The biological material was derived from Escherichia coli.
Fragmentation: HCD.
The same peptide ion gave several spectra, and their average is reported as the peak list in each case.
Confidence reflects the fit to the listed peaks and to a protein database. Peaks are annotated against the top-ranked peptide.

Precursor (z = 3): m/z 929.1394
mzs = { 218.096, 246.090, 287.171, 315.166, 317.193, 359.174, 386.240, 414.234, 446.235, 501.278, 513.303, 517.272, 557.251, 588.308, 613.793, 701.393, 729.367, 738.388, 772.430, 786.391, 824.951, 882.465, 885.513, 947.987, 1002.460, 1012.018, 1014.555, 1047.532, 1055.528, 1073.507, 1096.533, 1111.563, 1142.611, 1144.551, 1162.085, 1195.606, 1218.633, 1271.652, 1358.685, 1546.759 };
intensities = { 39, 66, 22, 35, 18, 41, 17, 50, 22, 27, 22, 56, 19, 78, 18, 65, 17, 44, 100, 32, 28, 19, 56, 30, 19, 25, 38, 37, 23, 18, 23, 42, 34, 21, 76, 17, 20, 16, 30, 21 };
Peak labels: 287.171 = a4, 315.166 = b4, 317.193 = y3, 386.240 = a5, 414.234 = b5, 446.235 = y4, 513.303 = b6, 517.272 = y5, 588.308 = y6, 701.393 = y7, 772.430 = y8, 885.513 = y9, 1014.555 = y10, 1055.528 = b11, 1142.611 = y11, 1271.652 = y12, 1358.685 = y13, 1546.759 = y15
Interpretation: SGGLVVNDIAQ[+0.9840]LAGMSEQEIALAAEAAR - favoured; alternatively SGGLVVN[+0.9840]DIAQLAGMSEQEIALAAEAAR - outside chance
Positional isomers that this scan does not fully resolve.
From protein: Dipeptidyl carboxypeptidase (dcp, P24171)
Protein positions: 182-209
Organism: Escherichia coli